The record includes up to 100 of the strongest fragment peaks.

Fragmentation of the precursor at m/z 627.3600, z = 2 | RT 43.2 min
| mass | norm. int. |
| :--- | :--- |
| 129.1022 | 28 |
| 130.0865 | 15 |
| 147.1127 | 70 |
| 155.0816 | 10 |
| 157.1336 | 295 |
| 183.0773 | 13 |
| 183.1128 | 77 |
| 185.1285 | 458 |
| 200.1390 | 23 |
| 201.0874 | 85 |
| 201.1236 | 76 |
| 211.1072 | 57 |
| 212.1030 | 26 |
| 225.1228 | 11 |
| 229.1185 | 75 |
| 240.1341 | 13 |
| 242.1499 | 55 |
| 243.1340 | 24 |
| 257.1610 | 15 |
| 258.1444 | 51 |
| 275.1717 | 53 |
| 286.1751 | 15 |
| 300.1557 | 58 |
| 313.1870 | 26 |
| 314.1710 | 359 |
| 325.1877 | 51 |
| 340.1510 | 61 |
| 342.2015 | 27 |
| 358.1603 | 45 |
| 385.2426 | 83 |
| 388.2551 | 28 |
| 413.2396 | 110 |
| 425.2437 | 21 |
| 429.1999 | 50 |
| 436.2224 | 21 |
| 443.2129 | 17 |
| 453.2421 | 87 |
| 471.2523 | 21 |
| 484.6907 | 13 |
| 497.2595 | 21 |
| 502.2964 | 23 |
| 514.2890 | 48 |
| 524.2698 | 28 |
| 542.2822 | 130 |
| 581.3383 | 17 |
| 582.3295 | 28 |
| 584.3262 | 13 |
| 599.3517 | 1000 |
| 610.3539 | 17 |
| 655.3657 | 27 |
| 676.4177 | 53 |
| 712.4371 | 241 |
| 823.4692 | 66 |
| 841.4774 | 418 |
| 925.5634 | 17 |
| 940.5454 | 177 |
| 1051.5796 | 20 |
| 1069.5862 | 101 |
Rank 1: IAEVEIPNIQK [50%]; or LAEVEIPNIQK [50%]
Leucine and isoleucine cannot be told apart here.
Observed mass: 1252.705 Da
Peak labels (top candidate): 129.1022 (y1-H2O+); 130.0865 (y1-NH3+); 147.1127 (y1+); 157.1336 (a2+); 183.0773 (int AE-H2O); 185.1285 (b2+); 201.0874 (int AE); 201.1236 (int EV-CO); 211.1072 (int EV-H2O); 212.1030 (int PN); 225.1228 (int EI-H2O); 229.1185 (int EV); 242.1499 (int IQ); 243.1340 (int EI); 257.1610 (y2-H2O+); 258.1444 (y2-NH3+); 275.1717 (y2+); 286.1751 (a3+); 300.1557 (int AEV); 314.1710 (b3+); 325.1877 (int IPN); 340.1510 (int EVE-H2O); 342.2015 (int VEI); 358.1603 (int EVE); 385.2426 (a4+); 388.2551 (y3+); 413.2396 (b4+); 429.1999 (int AEVE); 453.2421 (int PNIQ); 502.2964 (y4+); 514.2890 (a5+); 524.2698 (b5-H2O+); 542.2822 (b5+); 582.3295 (y5-NH3+); 599.3517 (y5+); 655.3657 (b6+); 712.4371 (y6+); 823.4692 (y7-H2O+); 841.4774 (y7+); 940.5454 (y8+); 1051.5796 (y9-H2O+); 1069.5862 (y9+)

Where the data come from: Source species: Homo sapiens. Fragmentation by HCD.